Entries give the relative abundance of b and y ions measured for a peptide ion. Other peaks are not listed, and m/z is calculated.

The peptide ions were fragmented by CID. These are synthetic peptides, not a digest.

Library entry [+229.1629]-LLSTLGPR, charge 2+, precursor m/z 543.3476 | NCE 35
175.119,"15" <y1>
272.172,"7" <y2>
315.682,"47" <y6^2>
329.193,"14" <y3>
343.254,"85" <b1>
442.277,"13" <y4>
456.338,"50" <b2>
630.357,"48" <y6>
644.418,"40" <b4>
743.441,"100" <y7>
757.502,"70" <b5>
814.524,"89" <b6>
911.576,"15" <b7>

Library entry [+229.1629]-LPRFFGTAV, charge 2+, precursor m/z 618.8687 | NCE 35
189.123,"2" <y2>
343.254,"35" <b1>
372.242,"3" <b4^2>
440.307,"1" <b2>
445.776,"5" <b5^2>
474.287,"6" <b6^2>
494.261,"6" <y5>
524.811,"26" <b7^2>
560.329,"41" <b8^2>
596.408,"12" <b3>
641.329,"1" <y6>
743.477,"2" <b4>
890.545,"3" <b5>
894.483,"100" <y8>
947.566,"2" <b6>
1048.614,"5" <b7>
1119.651,"3" <b8>

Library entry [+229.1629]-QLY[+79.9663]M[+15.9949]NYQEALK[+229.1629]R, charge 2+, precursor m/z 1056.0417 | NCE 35
358.229,"1" <b1>
471.313,"1" <b2>
532.377,"1" <y2>
645.461,"1" <y3>
714.343,"1" <b3>
716.498,"5" <y4>
845.541,"2" <y5>
877.431,"1" <y11^2>
968.986,"3" <b11^2>
973.599,"1" <y6>
975.421,"100" <b5>
1136.662,"1" <y7>
1250.705,"1" <y8>
1395.585,"2" <b8>

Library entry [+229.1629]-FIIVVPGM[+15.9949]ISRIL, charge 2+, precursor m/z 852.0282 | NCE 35
488.319,"2" <y4>
702.475,"100" <b4>
729.939,"15" <b11^2>
786.481,"7" <b12^2>
801.544,"98" <b5>
805.460,"5" <y7>
902.513,"63" <y8>
1001.581,"29" <y9>
1100.650,"37" <y10>
1102.653,"2" <b8>
1213.734,"34" <y11>
1215.737,"2" <b9>
1326.818,"22" <y12>

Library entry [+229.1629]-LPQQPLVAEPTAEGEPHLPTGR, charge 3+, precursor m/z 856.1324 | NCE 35
340.696,"5" <y6^2>
343.254,"17" <b1>
430.241,"88" <y4>
440.307,"6" <b2>
543.325,"22" <y5>
568.366,"14" <b3>
632.818,"2" <y12^2>
680.384,"5" <y6>
681.344,"64" <y13^2>
696.424,"100" <b4>
777.437,"84" <y7>
906.479,"41" <y8>
935.987,"6" <y18^2>
963.501,"33" <y9>
1000.016,"3" <y19^2>
1005.629,"39" <b7>
1069.078,"2" <b18^2>
1076.667,"23" <b8>
1092.543,"20" <y10>
1163.580,"9" <y11>
1168.128,"2" <b20^2>
1205.709,"95" <b9>
1264.628,"6" <y12>
1361.681,"77" <y13>
1403.810,"2" <b11>
1474.847,"3" <b12>
1490.723,"8" <y14>
1561.760,"12" <y15>
1603.889,"5" <b13>
1660.911,"3" <b14>
1789.953,"16" <b15>

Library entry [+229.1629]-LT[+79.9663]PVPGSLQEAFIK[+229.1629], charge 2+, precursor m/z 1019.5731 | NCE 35
343.254,"5" <b1>
376.276,"10" <y1>
489.360,"5" <y2>
524.268,"13" <b2>
539.329,"2" <y7^2>
621.321,"1" <b3>
636.428,"4" <y3>
659.882,"4" <y10^2>
707.465,"7" <y4>
720.389,"21" <b4>
757.943,"2" <y12^2>
836.508,"2" <y5>
848.450,"1" <y13^2>
874.464,"3" <b6>
961.496,"29" <b7>
964.567,"3" <y6>
1074.580,"1" <b8>
1077.651,"2" <y7>
1164.683,"2" <y8>
1202.638,"1" <b9>
1221.704,"2" <y9>
1318.757,"44" <y10>
1331.681,"3" <b10>
1402.718,"2" <b11>
1514.878,"100" <y12>
1549.786,"3" <b12>
1662.870,"4" <b13>

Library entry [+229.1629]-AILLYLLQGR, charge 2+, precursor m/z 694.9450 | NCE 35
232.140,"4" <y2>
301.207,"60" <b1>
360.199,"10" <y3>
414.291,"68" <b2>
473.283,"29" <y4>
527.375,"70" <b3>
586.367,"25" <y5>
640.460,"84" <b4>
749.430,"73" <y6>
803.523,"79" <b5>
862.515,"73" <y7>
916.607,"76" <b6>
975.599,"100" <y8>
1029.691,"39" <b7>
1088.683,"68" <y9>
1157.750,"12" <b8>
1214.771,"11" <b9>

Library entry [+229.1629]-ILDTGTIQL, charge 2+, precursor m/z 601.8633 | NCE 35
260.160,"35" <y2>
343.254,"10" <b1>
373.245,"8" <y3>
456.338,"8" <b2>
571.365,"8" <b3>
632.361,"6" <y6>
672.413,"4" <b4>
729.434,"4" <b5>
747.388,"4" <y7>
830.482,"44" <b6>
860.472,"4" <y8>
943.566,"100" <b7>
1071.625,"2" <b8>